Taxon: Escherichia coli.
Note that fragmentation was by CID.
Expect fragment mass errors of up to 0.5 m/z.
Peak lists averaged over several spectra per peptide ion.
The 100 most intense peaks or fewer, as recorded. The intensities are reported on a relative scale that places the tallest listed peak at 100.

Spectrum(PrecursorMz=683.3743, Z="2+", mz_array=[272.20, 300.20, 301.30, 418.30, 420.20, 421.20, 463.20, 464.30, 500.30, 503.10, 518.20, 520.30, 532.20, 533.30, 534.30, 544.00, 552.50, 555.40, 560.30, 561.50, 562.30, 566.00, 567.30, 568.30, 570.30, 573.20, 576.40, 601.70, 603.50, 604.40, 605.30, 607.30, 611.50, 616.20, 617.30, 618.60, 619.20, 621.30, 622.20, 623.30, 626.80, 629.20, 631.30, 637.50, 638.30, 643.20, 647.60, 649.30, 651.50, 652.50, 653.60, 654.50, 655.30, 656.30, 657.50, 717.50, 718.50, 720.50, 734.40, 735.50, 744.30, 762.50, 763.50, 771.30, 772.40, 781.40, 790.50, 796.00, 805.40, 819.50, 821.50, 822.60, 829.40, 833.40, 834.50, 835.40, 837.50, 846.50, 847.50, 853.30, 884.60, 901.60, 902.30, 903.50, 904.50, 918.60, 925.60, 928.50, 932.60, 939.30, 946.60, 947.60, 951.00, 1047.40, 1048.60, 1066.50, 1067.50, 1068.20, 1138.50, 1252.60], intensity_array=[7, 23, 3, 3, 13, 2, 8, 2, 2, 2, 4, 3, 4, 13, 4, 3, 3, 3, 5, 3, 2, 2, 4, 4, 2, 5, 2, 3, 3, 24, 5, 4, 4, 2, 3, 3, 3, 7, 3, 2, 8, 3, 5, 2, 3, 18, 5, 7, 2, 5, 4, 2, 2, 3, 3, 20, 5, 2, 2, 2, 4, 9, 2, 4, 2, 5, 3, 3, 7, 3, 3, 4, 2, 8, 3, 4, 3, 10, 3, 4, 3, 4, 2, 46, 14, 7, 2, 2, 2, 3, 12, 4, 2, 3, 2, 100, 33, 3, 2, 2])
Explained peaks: 420.20 y4; 533.30 y5; 604.40 y6; 717.50 y7; 846.50 y8; 903.50 y9; 1066.50 y10; 1252.60 y11; 626.80 y11++; 300.20 b2; 463.20 b3; 520.30 b4; 649.30 b5; 762.50 b6; 833.40 b7; 946.60 b8; 631.30 b5-H2O; 928.50 b8-H2O; 272.20 a2; 621.30 a5; 421.20 y4 iso1; 464.30 b3 iso1; 534.30 y5 iso1; 605.30 y6 iso1; 718.50 y7 iso1; 763.50 b6 iso1; 834.50 b7 iso1; 847.50 y8 iso1; 904.50 y9 iso1; 947.60 b8 iso1; 1067.50 y10 iso1
Best hit: LWYGEIAITTAK
Estimated confidence: 99%
Also possible: -
Calculated monoisotopic mass: 1364.7340 Da
Protein match: Ferric citrate uptake sigma factor regulator FecR (fecR, P23485)
Order taken from the database: T9-K12